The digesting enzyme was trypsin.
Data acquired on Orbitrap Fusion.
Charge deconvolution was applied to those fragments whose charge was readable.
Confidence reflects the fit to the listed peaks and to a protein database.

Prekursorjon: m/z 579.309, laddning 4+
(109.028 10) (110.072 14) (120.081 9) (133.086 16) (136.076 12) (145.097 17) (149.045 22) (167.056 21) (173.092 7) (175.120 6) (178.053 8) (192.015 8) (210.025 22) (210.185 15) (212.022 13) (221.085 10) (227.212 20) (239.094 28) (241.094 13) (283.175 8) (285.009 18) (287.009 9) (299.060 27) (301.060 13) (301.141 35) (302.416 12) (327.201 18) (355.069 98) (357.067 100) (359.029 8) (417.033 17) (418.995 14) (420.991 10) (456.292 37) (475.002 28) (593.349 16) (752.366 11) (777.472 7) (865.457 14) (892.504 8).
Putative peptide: TANLHTGGILEDVTDALHPALR
Confidence in the match: probable
Modified residues: none; Calculated mass: 2313.2077 Da; Bonds covered: 8 of 21; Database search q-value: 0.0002; Measured neutral mass: 2313.207 Da
Ions assigned: immonium H at 110.072, a2 at 145.097, b2 at 173.092, y1 at 175.120, y4 at 456.292, y5 at 593.349, b8 at 752.366, y7 at 777.472, b9 at 865.457, y8 at 892.504